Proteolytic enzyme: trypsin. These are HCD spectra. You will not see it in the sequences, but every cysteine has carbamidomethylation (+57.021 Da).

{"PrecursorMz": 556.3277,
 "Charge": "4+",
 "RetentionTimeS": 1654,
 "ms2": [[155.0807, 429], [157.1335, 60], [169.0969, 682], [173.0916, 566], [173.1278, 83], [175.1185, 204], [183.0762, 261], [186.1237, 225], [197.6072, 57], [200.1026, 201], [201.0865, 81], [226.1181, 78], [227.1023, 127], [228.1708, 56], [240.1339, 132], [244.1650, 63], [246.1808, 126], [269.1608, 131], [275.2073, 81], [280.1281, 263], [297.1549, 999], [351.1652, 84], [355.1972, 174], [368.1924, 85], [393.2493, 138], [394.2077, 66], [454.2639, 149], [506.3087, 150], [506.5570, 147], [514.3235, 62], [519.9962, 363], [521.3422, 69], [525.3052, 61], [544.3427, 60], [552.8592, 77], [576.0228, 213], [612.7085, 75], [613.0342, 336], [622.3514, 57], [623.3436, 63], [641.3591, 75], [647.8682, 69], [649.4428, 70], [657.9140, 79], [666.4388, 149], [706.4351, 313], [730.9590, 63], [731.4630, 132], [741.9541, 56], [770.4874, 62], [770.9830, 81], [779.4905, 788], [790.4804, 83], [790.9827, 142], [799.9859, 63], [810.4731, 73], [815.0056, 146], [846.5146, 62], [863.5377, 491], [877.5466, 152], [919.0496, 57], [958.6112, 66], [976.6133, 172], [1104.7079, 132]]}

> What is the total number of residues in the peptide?
20 residues long.

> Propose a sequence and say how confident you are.
EAPAQPAPEKVKVEVKKFVK, 0.99

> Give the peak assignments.
| m/z | ion |
|---|---|
| 246.1808 | y2 |
| 393.2493 | y3 |
| 521.3422 | y4 |
| 649.4428 | y5 |
| 877.5466 | y7 |
| 976.6133 | y8 |
| 1104.7079 | y9 |
| 552.8592 | y9^2+ |
| 666.4388 | y11^2+ |
| 730.9590 | y12^2+ |
| 779.4905 | y13^2+ |
| 519.9962 | y13^3+ |
| 815.0056 | y14^2+ |
| 863.5377 | y15^2+ |
| 576.0228 | y15^3+ |
| 506.3087 | y18^4+ |
| 201.0865 | b2 |
| 228.1708 | y2-18 |
| 958.6112 | y8-18 |
| 544.3427 | y9-17^2+ |
| 770.4874 | y13-18^2+ |
| 770.9830 | y13-17^2+ |
| 919.0496 | y16-17^2+ |
| 183.0762 | b2-18 |
| 280.1281 | b3-18 |
| 351.1652 | b4-18 |
| 173.0916 | a2 |
| 169.0969 | int. AP |
| 200.1026 | int. AQ |
| 226.1181 | int. QP |
| 227.1023 | int. PE |
| 240.1339 | int. APA |
| 297.1549 | int. PAQ |
| 355.1972 | int. PEK |
| 368.1924 | int. APAQ |
| 394.2077 | int. PAQP |
| 454.2639 | int. PEKV |
| 622.3514 | int. PAPEKV |
| 506.5570 | y18^4+ 13C |